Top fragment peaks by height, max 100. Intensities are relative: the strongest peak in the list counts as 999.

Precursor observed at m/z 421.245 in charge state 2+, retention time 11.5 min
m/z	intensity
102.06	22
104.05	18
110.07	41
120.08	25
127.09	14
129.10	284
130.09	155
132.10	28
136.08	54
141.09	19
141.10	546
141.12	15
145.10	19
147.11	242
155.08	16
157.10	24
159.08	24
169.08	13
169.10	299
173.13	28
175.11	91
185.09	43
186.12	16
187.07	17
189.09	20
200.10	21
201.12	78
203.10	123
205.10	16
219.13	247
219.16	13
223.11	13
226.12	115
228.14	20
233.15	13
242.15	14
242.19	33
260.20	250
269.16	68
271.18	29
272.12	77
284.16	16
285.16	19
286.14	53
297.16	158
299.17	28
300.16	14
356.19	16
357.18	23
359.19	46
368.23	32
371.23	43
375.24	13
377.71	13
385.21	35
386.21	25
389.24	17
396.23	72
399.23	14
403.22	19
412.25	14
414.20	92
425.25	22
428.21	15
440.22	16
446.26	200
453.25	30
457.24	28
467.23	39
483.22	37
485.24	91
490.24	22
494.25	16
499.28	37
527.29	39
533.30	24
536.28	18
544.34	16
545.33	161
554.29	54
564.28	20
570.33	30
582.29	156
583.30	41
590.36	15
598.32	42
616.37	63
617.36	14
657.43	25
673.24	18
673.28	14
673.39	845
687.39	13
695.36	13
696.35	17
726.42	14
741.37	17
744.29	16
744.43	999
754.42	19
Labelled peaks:
| m/z | ion |
|---|---|
| 744.43 | y8 |
| 673.39 | y7 |
| 141.10 | a2 |
| 169.10 | b2 |
| 129.10 | y1-H2O |
| 260.20 | y2 |
| 147.11 | y1 |
| 446.26 | y4 |
| 545.33 | y5 |
| 297.16 | b4 |
| 582.29 | b7 |
| 130.09 | y1-NH3 |
| 226.12 | b3 |
| 269.16 | a4 |
| 616.37 | y6 |
| 554.29 | a7 |
| 286.14 | int(VGE) |
| 371.23 | y3-H2O |
| 242.19 | y2-H2O |
| 453.25 | b6 |
| 299.17 | int(AGAV) |
| 157.10 | int(VG) |
| 159.08 | int(GE-CO) |
| 357.18 | int(AVGE) |
| 102.06 | Imm-E |
| 425.25 | a6 |
| 200.10 | int(AGA) |
| 228.14 | int(GAV) |
| 564.28 | b7-H2O |
| 285.16 | int(GAVG) |
| 389.24 | y3 |
| 187.07 | int(GE) |
| 726.42 | y8-H2O |
| 300.16 | int(GEI) |
Peptide: PAGAVGEIK
Certainty: 99%
Alternative assignments: -
Mods: none
Theoretical neutral mass: 840.4705 Da
Cleavages seen: 8 of 8
Protein match: Elongation factor 1-alpha (tuf, Q6LXI1)
Residues: 265-273
Cleavage: one end was not made by the enzyme
Stretches of unproven order: none

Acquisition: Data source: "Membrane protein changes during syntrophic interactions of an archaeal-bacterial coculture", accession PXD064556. The study's record names Nitratidesulfovibrio vulgaris str. Hildenborough and Methanococcus maripaludis S2. Sample conditions: treatment: monoculture; material: whole cells; medium: CCMA medium, anaerobic, 37 °C; time: stationary phase. The digestion used trypsin. Instrument and fragmentation method: Orbitrap Exploris 480, HCD.